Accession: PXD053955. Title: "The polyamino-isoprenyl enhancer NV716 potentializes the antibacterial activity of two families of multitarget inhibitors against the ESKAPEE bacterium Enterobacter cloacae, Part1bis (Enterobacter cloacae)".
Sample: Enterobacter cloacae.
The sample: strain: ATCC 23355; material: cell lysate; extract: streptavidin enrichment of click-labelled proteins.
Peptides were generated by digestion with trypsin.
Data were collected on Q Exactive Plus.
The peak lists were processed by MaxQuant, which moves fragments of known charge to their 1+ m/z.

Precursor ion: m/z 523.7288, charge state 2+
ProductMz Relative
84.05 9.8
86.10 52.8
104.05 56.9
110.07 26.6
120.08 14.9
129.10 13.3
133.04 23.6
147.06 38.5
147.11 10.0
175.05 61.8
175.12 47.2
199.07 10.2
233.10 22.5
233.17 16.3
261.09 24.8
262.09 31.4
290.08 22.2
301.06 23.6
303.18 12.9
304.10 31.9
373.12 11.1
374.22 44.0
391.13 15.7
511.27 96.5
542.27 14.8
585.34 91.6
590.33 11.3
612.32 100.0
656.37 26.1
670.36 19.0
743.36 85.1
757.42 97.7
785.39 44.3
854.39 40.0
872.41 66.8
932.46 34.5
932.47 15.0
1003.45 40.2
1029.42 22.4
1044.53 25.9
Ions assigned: y1 +R (175.12); y2 +Q (303.18); y3 +A (374.22); y4 +H (511.27); y5 +T (612.32); y6 +M (743.36); y7 +E (872.41); b1 +(carb)-M (175.05); b2 +E (304.10); y7-H2O (854.39); a1 (147.06); MT internal (233.10); EM internal (261.09); Imm-E-H2O (84.05); Imm-M (104.05); Imm-H (110.07)
Proposed sequence: (carb)-MEMTHAQR (prob. 0.90)
Modifications: carbamylation on the N-terminus
Chemical formula: C40H67N15O14S2
Calculated monoisotopic mass: 1045.4433 Da
Mass error: -0.3 ppm
Share of listed intensity explained: 53%
Cleavages seen: 7 of 7
Residues the ladder does not order: none